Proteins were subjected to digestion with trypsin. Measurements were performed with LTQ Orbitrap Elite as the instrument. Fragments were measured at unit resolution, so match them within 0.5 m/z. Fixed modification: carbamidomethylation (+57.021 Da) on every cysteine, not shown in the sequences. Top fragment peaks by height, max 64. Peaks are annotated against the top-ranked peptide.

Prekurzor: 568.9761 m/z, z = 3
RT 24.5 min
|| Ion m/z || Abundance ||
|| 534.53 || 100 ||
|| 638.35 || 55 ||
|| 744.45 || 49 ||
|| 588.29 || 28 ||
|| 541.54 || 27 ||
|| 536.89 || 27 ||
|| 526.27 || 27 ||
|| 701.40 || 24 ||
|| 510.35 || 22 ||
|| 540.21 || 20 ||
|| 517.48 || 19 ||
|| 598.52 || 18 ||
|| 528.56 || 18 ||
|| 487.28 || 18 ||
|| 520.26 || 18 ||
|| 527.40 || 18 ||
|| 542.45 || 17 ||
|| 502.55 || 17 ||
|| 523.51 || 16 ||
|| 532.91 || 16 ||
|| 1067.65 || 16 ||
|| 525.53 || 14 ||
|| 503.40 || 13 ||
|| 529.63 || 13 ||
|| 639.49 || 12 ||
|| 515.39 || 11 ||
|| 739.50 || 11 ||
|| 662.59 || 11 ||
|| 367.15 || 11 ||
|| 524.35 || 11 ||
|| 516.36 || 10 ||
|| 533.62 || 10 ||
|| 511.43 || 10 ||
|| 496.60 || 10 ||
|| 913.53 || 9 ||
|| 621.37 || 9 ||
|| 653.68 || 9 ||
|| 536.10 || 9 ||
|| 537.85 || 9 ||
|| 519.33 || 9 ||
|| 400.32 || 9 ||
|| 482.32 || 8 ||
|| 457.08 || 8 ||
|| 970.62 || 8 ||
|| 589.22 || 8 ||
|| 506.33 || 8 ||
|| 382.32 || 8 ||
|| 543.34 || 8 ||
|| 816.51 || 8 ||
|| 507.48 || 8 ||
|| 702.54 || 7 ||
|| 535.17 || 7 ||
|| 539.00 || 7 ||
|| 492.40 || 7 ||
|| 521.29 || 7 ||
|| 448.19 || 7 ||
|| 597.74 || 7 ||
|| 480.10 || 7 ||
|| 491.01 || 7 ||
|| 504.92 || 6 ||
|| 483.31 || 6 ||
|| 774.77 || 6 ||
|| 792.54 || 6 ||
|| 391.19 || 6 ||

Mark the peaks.
* 400.32 = y(4)
* 487.28 = y(5) +S
* 588.29 = y(6) +T
* 701.40 = y(7) +L
* 816.51 = y(8) +D
* 913.53 = y(9) +P
* 970.62 = y(10) +G
* 1067.65 = y(11) +P
* 534.53 = y(11)++
* 598.52 = y(12)++ +K
* 662.59 = y(13)++ +Q
* 739.50 = y(15)++ +PG
* 510.35 = b(5)
* 638.35 = b(6) +K
* 792.54 = b(8) +PG
* 621.37 = b(6)-NH3
* 482.32 = a(5)
* 382.32 = b(4) or y(4)-H2O
* 511.43 = b(5) isotope
* 589.22 = y(6) isotope
* 639.49 = b(6) isotope
* 702.54 = y(7) isotope

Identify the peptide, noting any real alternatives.
1. RAPGQKPGPDLTSAPGR (99%)

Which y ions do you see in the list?
y4, y5, y6, y7, y8, y9, y10, y11, y12, y13 and y15.

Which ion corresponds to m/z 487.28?
m/z 487.28 corresponds to y(5), i.e. the last 5 residues (SAPGR), charge 1+.

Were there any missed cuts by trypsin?
1 left uncut: after R1.